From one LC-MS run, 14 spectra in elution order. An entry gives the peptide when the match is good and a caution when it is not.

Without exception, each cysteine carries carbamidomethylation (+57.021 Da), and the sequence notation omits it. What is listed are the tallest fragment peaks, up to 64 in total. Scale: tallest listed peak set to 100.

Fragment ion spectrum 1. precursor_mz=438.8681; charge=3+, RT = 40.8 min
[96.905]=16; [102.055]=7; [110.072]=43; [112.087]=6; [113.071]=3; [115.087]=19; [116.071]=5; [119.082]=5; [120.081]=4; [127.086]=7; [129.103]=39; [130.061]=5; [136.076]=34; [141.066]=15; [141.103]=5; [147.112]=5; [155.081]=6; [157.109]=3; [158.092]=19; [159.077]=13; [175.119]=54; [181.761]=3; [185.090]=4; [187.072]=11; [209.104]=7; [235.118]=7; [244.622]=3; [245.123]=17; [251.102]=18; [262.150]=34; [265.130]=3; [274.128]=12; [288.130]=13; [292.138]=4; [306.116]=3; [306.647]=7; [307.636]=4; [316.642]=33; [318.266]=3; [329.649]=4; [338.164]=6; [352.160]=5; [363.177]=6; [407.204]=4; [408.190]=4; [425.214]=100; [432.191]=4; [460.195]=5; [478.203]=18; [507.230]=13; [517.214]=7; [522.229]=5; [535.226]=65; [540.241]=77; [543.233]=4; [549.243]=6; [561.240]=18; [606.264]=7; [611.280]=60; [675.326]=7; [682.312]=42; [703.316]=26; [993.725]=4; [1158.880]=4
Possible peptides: {"GPHADGPAADYSR via the M+1 peak": "99%"}
Intensity explained: 79% | Observed mass: 1313.582 Da (M+1 peak)
Interpreted peaks: 175.119 = y(1), 262.150 = y(2), 425.214 = y(3), 540.241 = y(4), 611.280 = y(5), 682.312 = y(6), 155.081 = b(2), 292.138 = b(3), 363.177 = b(4), 478.203 = b(5), 535.226 = b(6), 316.642 = b(7)++, 703.316 = b(8), 352.160 = b(8)++, 157.109 = y(1)-H2O, 158.092 = y(1)-NH3, 245.123 = y(2)-NH3, 407.204 = y(3)-H2O, 408.190 = y(3)-NH3, 522.229 = y(4)-H2O, 274.128 = b(3)-H2O, 460.195 = b(5)-H2O, 517.214 = b(6)-H2O, 307.636 = b(7)-H2O++, 561.240 = b(12)-H2O++, 127.086 = a(2), 507.230 = a(6), 159.077 = int AD-CO, 187.072 = int AD, 209.104 = int HA, 235.118 = int PH, 251.102 = int YS, 110.072 = Imm-H, 112.087 = Imm-R-NH3, 136.076 = Imm-Y

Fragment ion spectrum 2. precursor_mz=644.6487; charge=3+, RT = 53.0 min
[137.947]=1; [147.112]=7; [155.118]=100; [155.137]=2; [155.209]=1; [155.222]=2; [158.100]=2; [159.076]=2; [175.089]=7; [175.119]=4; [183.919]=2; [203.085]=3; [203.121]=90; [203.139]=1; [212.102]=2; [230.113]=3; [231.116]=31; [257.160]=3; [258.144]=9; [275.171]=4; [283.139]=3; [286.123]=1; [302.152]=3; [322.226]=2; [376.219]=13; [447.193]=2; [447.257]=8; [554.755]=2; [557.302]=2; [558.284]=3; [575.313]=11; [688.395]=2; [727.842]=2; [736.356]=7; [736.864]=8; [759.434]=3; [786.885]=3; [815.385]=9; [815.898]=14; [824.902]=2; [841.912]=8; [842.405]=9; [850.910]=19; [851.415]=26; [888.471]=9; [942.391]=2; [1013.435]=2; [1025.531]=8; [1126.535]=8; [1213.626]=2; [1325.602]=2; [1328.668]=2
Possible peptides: {"VMAGTGSNSTHEAIQATQK via the M+1 peak": "99%"}
Intensity explained: 67% | Observed mass: 1930.924 Da (M+1 peak)
Interpreted peaks: 147.112 = y(1), 275.171 = y(2), 376.219 = y(3), 447.257 = y(4), 575.313 = y(5), 688.395 = y(6), 759.434 = y(7), 888.471 = y(8), 1025.531 = y(9), 1213.626 = y(11), 736.356 = y(14)++, 786.885 = y(15)++, 815.385 = y(16)++, 850.910 = y(17)++, 231.116 = b(2), 302.152 = b(3), 257.160 = y(2)-H2O, 258.144 = y(2)-NH3, 557.302 = y(5)-H2O, 558.284 = y(5)-NH3, 727.842 = y(14)-NH3++, 841.912 = y(17)-H2O++, 842.405 = y(17)-NH3++, 203.121 = a(2), 159.076 = int GT, 175.089 = int MA-CO, 203.085 = int MA, 212.102 = int TQ-H2O, 230.113 = int TQ, 736.864 = y(14)++ isotope, 851.415 = y(17)++ isotope

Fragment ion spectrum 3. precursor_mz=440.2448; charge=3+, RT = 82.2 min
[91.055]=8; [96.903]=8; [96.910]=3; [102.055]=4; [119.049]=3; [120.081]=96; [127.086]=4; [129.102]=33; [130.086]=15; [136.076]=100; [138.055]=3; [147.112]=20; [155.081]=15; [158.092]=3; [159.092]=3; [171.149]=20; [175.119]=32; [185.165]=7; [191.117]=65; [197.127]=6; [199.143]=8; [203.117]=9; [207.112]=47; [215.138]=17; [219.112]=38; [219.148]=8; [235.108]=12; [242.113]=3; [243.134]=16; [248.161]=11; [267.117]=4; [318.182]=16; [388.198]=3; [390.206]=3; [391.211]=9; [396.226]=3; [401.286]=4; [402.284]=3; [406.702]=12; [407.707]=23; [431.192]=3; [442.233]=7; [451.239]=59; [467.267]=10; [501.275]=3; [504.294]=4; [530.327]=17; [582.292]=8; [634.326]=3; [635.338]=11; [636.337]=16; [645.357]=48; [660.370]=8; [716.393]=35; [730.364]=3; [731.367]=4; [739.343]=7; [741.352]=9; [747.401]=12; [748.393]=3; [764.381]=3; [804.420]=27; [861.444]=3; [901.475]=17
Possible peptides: {"AFVVPGSEEVKR via the M+1 peak": "99%"}
Intensity explained: 39% | Observed mass: 1317.713 Da (M+1 peak)
Interpreted peaks: 175.119 = y(1), 402.284 = y(3), 660.370 = y(5), 747.401 = y(6), 804.420 = y(7), 901.475 = y(8), 451.239 = y(8)++, 219.112 = b(2), 318.182 = b(3), 158.092 = y(1)-NH3, 730.364 = y(6)-NH3, 442.233 = y(8)-H2O++, 191.117 = a(2), 242.113 = int PGS, 102.055 = Imm-E, 120.081 = Imm-F, 731.367 = y(6)-NH3 isotope

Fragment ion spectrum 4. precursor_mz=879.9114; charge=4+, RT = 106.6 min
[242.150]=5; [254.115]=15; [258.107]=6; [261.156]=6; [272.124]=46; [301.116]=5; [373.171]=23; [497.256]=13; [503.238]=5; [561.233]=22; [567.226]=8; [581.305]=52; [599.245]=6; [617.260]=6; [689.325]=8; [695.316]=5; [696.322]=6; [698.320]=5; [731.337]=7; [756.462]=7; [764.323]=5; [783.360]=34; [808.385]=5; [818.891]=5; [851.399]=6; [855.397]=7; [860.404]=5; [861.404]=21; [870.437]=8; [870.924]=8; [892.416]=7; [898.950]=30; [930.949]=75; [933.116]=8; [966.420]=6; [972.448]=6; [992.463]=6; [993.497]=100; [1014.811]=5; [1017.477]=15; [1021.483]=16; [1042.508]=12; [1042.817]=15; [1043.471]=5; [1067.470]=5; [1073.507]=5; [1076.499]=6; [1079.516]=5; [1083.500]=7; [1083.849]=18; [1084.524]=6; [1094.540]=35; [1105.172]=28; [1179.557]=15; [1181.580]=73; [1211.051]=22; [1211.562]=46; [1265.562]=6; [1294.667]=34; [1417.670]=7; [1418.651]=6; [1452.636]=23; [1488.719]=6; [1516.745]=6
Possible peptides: {"TTSTSNQMVKPYQGDPQMGHFSTPISDSAFTR": "40%"}
Observed mass: 3515.616 Da
Interpreted peaks: 581.305 = y(5), 696.322 = y(6), 783.360 = y(7), 993.497 = y(9), 497.256 = y(9)++, 1094.540 = y(10), 1181.580 = y(11), 933.116 = y(25)+++, 1042.817 = y(28)+++, 1076.499 = y(29)+++, 930.949 = y(17)-H2O++, 1211.051 = y(22)-H2O++, 1211.562 = y(22)-NH3++, 272.124 = b(3)-H2O, 373.171 = b(4)-H2O, 301.116 = int QGD, 561.233 = int PYQGD

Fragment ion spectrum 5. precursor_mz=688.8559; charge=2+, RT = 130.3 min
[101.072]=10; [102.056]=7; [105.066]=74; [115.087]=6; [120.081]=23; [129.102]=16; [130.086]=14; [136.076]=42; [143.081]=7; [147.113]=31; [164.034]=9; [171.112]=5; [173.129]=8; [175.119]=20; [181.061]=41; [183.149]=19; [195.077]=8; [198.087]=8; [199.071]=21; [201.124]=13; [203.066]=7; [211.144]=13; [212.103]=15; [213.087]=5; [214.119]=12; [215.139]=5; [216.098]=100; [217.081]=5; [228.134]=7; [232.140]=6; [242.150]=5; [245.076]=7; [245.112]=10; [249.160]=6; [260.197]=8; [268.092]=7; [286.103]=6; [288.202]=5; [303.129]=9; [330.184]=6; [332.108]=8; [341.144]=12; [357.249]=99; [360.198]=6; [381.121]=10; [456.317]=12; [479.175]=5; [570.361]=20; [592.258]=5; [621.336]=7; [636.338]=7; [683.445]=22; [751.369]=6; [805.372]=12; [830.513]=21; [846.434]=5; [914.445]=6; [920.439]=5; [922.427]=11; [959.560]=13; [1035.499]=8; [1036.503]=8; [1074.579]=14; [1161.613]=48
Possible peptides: {"AAALEESIEDSLK via the M+1 peak": "65%", "SQASQLMQGWLK": "5%"}
Observed mass: 1375.697 Da (M+1 peak)
Interpreted peaks (top candidate): 147.113 = y(1), 260.197 = y(2), 143.081 = b(2), 214.119 = b(3), 914.445 = b(9), 129.102 = y(1)-H2O, 130.086 = y(1)-NH3, 115.087 = a(2), 102.056 = Imm-E

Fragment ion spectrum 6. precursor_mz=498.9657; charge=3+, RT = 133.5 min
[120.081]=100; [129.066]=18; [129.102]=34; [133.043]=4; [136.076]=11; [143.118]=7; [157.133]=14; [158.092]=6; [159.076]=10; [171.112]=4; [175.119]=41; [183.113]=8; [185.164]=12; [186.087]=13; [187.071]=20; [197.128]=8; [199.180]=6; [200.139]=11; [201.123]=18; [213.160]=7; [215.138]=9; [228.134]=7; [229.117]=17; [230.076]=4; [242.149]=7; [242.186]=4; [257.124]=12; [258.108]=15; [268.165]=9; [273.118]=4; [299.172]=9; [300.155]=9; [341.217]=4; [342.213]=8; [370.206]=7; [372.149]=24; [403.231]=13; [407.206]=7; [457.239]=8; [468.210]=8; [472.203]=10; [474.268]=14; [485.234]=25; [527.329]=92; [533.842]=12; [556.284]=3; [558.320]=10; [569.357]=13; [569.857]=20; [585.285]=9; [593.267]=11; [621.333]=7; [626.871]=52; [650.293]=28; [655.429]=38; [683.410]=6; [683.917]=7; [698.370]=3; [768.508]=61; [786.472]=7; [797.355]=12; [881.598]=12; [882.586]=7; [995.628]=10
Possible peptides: {"QIVRPSITPEVVR via the M+1 peak": "25%"}
Observed mass: 1493.875 Da (M+1 peak)
Interpreted peaks: 175.119 = y(1), 626.871 = y(11)++, 683.410 = y(12)++, 242.149 = b(2), 341.217 = b(3), 158.092 = y(1)-NH3, 683.917 = y(12)++ isotope

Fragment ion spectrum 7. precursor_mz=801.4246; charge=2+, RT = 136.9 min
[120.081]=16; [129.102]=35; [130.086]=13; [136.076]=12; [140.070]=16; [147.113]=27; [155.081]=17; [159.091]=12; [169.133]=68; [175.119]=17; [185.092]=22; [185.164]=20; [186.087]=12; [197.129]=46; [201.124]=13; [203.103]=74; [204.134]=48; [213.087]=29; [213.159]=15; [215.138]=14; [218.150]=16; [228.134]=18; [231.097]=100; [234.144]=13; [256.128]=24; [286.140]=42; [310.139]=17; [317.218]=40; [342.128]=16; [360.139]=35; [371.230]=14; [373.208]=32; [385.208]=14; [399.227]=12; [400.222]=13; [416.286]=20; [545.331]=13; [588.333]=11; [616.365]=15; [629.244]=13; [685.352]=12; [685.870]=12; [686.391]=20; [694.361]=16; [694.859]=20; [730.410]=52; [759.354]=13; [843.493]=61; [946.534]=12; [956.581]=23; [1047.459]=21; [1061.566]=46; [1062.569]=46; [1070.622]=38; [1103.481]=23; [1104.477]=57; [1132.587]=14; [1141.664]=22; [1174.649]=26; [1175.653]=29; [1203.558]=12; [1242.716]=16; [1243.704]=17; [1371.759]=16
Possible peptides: {"TEETANLINAE[Methyl]ALAK": "30%"}
Observed mass: 1600.835 Da
Interpreted peaks: 147.113 = y(1), 218.150 = y(2), 545.331 = y(5), 616.365 = y(6), 730.410 = y(7), 843.493 = y(8), 956.581 = y(9), 1070.622 = y(10), 1141.664 = y(11), 1242.716 = y(12), 1371.759 = y(13), 686.391 = y(13)++, 231.097 = b(2), 360.139 = b(3), 759.354 = b(7), 129.102 = y(1)-H2O, 130.086 = y(1)-NH3, 201.124 = y(2)-NH3, 213.087 = b(2)-H2O, 342.128 = b(3)-H2O, 629.244 = b(6)-NH3, 203.103 = a(2), 286.140 = int AE[Methyl]A, 399.227 = int AE[Methyl]AL, 400.222 = int TANL

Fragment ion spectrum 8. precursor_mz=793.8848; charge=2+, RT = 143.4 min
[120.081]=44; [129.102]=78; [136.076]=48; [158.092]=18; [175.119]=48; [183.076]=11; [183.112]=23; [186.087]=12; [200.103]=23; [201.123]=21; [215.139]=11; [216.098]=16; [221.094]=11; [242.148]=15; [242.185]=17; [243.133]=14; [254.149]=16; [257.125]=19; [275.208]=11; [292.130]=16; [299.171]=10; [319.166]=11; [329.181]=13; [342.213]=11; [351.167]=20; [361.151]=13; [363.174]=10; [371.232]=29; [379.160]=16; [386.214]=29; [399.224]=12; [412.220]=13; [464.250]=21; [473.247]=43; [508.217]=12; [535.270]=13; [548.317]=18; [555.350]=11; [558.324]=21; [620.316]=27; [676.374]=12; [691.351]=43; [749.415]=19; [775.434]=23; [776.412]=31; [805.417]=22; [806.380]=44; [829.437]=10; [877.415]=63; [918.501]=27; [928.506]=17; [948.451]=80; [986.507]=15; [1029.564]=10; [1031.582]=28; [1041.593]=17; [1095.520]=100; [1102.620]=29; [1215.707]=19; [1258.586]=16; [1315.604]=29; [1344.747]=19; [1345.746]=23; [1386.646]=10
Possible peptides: {"LSAGYFAADAFSPNR": "99%"}
Intensity explained: 50% | Observed mass: 1585.755 Da
Interpreted peaks: 175.119 = y(1), 386.214 = y(3), 473.247 = y(4), 620.316 = y(5), 691.351 = y(6), 806.380 = y(7), 877.415 = y(8), 948.451 = y(9), 1095.520 = y(10), 1258.586 = y(11), 1315.604 = y(12), 1386.646 = y(13), 201.123 = b(2), 329.181 = b(4), 158.092 = y(1)-NH3, 183.112 = b(2)-H2O, 254.149 = b(3)-H2O, 216.098 = int SAG, 292.130 = int AGY, 379.160 = int SAGY, 120.081 = Imm-F, 136.076 = Imm-Y

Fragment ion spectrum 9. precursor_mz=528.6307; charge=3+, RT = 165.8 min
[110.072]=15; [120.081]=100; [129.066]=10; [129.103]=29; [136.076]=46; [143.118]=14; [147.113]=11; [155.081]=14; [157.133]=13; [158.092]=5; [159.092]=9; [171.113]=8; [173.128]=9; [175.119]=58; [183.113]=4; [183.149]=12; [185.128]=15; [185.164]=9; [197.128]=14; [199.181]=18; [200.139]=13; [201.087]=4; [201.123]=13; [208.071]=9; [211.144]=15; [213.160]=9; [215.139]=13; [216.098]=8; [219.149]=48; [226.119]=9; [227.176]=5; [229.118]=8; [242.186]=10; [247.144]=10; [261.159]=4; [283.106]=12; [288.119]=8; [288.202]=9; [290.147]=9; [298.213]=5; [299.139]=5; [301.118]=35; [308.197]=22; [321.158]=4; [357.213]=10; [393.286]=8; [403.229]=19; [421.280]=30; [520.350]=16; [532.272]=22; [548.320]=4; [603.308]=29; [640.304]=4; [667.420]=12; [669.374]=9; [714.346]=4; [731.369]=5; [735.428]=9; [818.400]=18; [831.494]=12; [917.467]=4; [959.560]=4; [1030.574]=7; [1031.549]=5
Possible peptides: {"FVPPLIVSQGE[Methyl]IDR": "55%"}
Observed mass: 1582.870 Da
Interpreted peaks: 175.119 = y(1), 290.147 = y(2), 403.229 = y(3), 603.308 = y(5), 731.369 = y(6), 818.400 = y(7), 917.467 = y(8), 669.374 = y(12)++, 247.144 = b(2), 667.420 = b(6), 158.092 = y(1)-NH3, 714.346 = y(6)-NH3, 219.149 = a(2), 308.197 = int PPL, 421.280 = int PPLI, 520.350 = int PPLIV, 120.081 = Imm-F

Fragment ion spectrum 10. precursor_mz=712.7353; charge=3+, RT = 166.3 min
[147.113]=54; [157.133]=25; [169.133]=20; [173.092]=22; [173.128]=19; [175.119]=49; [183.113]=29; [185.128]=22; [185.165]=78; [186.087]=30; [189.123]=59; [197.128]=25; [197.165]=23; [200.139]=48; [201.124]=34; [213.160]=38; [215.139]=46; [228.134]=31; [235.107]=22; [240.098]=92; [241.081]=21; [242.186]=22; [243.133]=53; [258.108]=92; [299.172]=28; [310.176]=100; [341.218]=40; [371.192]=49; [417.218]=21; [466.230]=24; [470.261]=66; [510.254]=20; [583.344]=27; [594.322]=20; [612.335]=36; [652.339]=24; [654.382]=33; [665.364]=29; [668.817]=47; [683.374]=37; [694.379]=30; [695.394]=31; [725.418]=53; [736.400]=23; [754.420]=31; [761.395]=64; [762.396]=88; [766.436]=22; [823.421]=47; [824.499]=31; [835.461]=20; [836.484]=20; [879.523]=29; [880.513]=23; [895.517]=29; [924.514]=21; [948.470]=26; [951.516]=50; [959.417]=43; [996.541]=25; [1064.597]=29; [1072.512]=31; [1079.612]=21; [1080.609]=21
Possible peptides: unassigned
Observed mass: 2135.184 Da

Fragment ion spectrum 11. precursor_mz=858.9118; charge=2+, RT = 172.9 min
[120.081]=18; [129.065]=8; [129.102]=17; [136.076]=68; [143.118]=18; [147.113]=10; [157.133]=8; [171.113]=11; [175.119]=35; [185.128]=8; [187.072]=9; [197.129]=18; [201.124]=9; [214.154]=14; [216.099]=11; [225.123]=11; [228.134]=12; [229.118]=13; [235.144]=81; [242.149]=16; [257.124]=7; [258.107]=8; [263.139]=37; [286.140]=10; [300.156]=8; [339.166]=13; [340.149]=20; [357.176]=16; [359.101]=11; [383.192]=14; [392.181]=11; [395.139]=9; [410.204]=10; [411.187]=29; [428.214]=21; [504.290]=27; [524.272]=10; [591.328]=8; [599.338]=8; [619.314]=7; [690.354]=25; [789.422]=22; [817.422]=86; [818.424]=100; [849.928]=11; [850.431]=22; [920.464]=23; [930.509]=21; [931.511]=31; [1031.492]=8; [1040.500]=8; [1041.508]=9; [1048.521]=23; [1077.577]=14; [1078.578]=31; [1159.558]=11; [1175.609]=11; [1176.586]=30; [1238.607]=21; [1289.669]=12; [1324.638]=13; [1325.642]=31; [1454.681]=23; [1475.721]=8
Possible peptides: {"YVESCFLPEMLATR via the M+1 peak": "99%"}
Intensity explained: 47% | Observed mass: 1715.809 Da (M+1 peak)
Interpreted peaks: 175.119 = y(1), 591.328 = y(5), 817.422 = y(7), 930.509 = y(8), 1077.577 = y(9), 1324.638 = y(11), 263.139 = b(2), 392.181 = b(3), 235.144 = a(2), 395.139 = int SCF, 120.081 = Imm-F, 136.076 = Imm-Y, 818.424 = y(7) isotope, 931.511 = y(8) isotope, 1078.578 = y(9) isotope, 1325.642 = y(11) isotope

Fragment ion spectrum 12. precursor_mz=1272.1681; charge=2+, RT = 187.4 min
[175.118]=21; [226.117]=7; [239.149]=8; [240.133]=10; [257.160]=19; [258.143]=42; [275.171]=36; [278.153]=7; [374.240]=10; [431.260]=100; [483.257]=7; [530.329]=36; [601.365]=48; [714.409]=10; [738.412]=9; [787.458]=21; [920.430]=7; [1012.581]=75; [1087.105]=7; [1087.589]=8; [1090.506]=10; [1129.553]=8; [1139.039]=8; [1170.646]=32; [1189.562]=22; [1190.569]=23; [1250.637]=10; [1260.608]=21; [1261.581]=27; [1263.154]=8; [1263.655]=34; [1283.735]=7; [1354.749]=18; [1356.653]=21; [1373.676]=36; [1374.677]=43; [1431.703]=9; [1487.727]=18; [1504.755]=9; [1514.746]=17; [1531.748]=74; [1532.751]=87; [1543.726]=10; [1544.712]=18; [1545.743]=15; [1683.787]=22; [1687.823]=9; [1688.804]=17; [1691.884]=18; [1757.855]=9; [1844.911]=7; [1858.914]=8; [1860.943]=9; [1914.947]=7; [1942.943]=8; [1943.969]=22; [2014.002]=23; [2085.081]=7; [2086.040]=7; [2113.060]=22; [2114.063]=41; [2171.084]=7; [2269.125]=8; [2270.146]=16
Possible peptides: {"CLN[Ammonia-loss]GLRETYVALGTPGASVAVGVQK": "70%"}
Observed mass: 2542.322 Da
Interpreted peaks: 275.171 = y(2), 374.240 = y(3), 431.260 = y(4), 530.329 = y(5), 601.365 = y(6), 787.458 = y(8), 1012.581 = y(11), 1170.646 = y(13), 1283.735 = y(14), 1354.749 = y(15), 1087.105 = y(22)++, 1090.506 = b(9), 1189.562 = b(10), 1260.608 = b(11), 1373.676 = b(12), 1531.748 = b(14), 1942.943 = b(19), 2014.002 = b(20), 2113.060 = b(21), 2269.125 = b(23), 257.160 = y(2)-H2O, 258.143 = y(2)-NH3, 1356.653 = b(12)-NH3, 1514.746 = b(14)-NH3, 2085.081 = a(21), 1263.154 = prec-H2O++, 1263.655 = prec-NH3++, 226.117 = int PGA, 483.257 = int PGASVA, 1190.569 = b(10) isotope, 1374.677 = b(12) isotope, 1532.751 = b(14) isotope, 2114.063 = b(21) isotope, 2270.146 = b(23) isotope

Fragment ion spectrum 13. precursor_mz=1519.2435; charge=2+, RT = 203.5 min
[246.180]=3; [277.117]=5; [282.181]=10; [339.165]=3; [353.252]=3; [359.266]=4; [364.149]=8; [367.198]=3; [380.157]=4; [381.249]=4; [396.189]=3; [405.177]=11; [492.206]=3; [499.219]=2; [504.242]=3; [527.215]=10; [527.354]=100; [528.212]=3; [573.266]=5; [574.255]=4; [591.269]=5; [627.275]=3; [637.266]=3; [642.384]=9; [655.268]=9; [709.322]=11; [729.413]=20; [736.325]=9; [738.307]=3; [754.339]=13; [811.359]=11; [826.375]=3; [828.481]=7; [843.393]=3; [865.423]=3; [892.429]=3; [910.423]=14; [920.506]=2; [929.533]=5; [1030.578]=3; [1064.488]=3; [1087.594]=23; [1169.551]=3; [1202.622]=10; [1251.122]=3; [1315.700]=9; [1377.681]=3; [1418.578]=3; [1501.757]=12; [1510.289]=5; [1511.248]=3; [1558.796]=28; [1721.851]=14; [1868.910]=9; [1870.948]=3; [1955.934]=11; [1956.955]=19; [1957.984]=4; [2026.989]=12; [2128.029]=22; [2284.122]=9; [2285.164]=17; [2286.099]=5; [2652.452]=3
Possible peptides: no reliable match
Observed mass: 3036.472 Da

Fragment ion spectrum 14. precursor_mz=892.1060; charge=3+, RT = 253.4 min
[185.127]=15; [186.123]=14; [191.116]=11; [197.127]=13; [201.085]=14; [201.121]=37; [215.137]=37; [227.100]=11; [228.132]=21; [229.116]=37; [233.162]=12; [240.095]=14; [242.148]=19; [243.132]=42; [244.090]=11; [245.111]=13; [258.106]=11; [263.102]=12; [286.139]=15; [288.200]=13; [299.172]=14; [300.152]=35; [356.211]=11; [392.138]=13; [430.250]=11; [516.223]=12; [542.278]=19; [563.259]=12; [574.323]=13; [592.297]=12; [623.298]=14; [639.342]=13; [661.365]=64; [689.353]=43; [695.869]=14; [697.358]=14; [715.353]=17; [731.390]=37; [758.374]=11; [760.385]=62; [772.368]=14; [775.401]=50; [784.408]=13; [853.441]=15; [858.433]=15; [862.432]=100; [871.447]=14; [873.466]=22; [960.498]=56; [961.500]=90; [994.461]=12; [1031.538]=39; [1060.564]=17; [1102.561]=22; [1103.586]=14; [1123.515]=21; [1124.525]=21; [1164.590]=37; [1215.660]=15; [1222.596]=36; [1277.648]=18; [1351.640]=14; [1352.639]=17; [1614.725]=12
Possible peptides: {"TGEDLVEHIEVEFDVVSNPEFLR via the M+1 peak": "90%"}
Intensity explained: 29% | Observed mass: 2673.296 Da (M+1 peak)
Interpreted peaks: 288.200 = y(2), 661.365 = y(5), 775.401 = y(6), 862.432 = y(7), 961.500 = y(8), 1060.564 = y(9), 516.223 = b(5), 1123.515 = b(10), 1222.596 = b(11), 758.374 = y(6)-NH3, 1124.525 = b(10) isotope

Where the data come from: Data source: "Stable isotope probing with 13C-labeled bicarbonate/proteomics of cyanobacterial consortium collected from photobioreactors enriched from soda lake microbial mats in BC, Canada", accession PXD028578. Cell pellets lysed in SDT buffer with bead beating and heating; FASP tryptic digestion; nanoLC on 50 cm PepMap C18 column, 260 min gradient, Q Exactive Plus Orbitrap; 13C/12C of peptides by Calis-p. Proteins were subjected to digestion with trypsin. The method of fragmentation was HCD.